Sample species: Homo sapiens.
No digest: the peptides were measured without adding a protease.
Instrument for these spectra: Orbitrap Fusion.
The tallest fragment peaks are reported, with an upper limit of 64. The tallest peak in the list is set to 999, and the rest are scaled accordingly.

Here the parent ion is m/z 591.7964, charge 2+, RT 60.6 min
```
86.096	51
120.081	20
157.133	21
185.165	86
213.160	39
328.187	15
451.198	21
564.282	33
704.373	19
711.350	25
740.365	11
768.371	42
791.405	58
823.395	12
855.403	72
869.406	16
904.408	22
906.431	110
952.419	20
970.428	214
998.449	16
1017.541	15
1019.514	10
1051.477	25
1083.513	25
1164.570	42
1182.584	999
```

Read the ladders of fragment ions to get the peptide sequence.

Precursor m/z = 591.7964, charge = 2+, neutral mass = 1181.578 Da.

y series, C-terminal residue first, counted from water plus a proton (19.018):
y? 451.198: +432.180 = a gap (residues unknown)
y? 564.282: +113.084 = L/I
y? 711.350: +147.068 = F
y? 768.371: +57.021 = G
y? 855.403: +87.032 = S
y? 970.428: +115.025 = D
y? 1083.513: +113.085 = L/I
Gap between the last y ion and the whole peptide (MH+): 99.07 = V

With a proton (1.007) as the starting point, the b ladder from the N-terminus reads:
b2 213.160: +212.153 = a gap that fits L/I + V (order open)
b3 328.187: +115.027 = D
b? 1017.541: +689.354 = a gap (residues unknown)
From the final b ion to the full peptide (MH+, water subtracted): 147.03 = M(+15.99)

Given the precursor mass, the b ion at 1017.541 and the y ion at 451.198 break bonds that are 285.15 apart: a gap that fits E + R, or V + W (order open)

Combined: VLDSGFL[285.15 Da]M[Oxidation]. These steps give only the mass of each gap. L stands for leucine or isoleucine, which have the same mass.

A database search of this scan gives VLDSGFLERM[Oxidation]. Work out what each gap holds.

- ER: calculated 285.144, observed 285.15
Peptide mass: 1181.575 Da (calculated).

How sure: 0.99
Matched peaks: y(3) +ERM[Oxidation] = 451.198, y(4) +L = 564.282, y(5) +F = 711.350, y(6) +G = 768.371, y(7) +S = 855.403, y(8) +D = 970.428, y(9) +L = 1083.513, b(2) +VL = 213.160, b(3) +D = 328.187, b(9) = 1017.541, y(6)-CH4SO = 704.373, y(7)-CH4SO = 791.405, y(8)-CH4SO = 906.431, y(8)-H2O = 952.419, y(9)-CH4SO = 1019.514, a(2) = 185.165, precursor = 1182.584, L/I immonium = 86.096, F immonium = 120.081
Likely co-fragmented peptide: ALEEADKM[Oxidation]FL (2+, m/z 591.79): y(6) = 740.365, y(7) = 869.406, b(8) = 904.408, y(8) = 998.449, b(9) = 1051.477